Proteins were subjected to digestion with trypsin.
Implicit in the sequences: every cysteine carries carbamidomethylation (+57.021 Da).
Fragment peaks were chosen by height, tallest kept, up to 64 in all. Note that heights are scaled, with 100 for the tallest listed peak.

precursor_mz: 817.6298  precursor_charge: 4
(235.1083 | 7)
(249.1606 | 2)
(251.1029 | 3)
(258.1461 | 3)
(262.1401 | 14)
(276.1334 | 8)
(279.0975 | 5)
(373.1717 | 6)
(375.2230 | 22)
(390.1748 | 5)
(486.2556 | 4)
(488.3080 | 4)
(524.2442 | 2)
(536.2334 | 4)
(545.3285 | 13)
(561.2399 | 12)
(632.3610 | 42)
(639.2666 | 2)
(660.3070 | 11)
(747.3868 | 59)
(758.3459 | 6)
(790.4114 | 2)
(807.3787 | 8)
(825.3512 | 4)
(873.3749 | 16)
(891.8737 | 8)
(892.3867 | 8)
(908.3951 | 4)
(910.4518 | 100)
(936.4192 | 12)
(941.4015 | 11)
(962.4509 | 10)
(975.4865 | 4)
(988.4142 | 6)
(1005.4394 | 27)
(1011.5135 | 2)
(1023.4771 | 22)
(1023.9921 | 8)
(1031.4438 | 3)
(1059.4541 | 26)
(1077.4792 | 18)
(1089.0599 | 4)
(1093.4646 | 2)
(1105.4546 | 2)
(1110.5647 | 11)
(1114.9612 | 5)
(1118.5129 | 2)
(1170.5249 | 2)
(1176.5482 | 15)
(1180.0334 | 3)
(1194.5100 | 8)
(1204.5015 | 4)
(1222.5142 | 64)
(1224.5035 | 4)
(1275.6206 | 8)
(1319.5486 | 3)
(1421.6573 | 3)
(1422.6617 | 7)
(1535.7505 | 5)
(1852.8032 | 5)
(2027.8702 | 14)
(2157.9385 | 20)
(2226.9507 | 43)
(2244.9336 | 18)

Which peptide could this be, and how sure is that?
SFDSALHDWYPPGHGDVFESLYN[+0.9840]SGILDK
Reliability: 0.99
Competing matches: none found

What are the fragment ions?
235.1083 -> b2, 251.1029 -> internal-YN[+0.9840]-CO, 258.1461 -> internal-SGI, 262.1401 -> y2, 279.0975 -> internal-YN[+0.9840], 373.1717 -> internal-N[+0.9840]SGI, 375.2230 -> y3, 488.3080 -> y4, 545.3285 -> y5, 561.2399 -> internal-PPGHGD, 632.3610 -> y6, 747.3868 -> y7, 758.3459 -> b7, 825.3512 -> b15-H2O²⁺, 873.3749 -> b8, 891.8737 -> b16²⁺, 908.3951 -> b24³⁺, 910.4518 -> y8, 941.4015 -> b17²⁺, 1059.4541 -> b9, 1110.5647 -> y10, 1170.5249 -> b21-H2O²⁺, 1204.5015 -> b10-H2O, 1222.5142 -> b10, 1319.5486 -> b11, 2157.9385 -> b19, 2226.9507 -> b20-H2O, 2244.9336 -> b20

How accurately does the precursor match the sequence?
The calculated value is m/z 817.6281, and the resulting error is +2.1 ppm.

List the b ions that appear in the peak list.
b2, b7, b8, b9, b10, b11, b16, b17, b19, b20 and b24.

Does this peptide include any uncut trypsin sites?
No.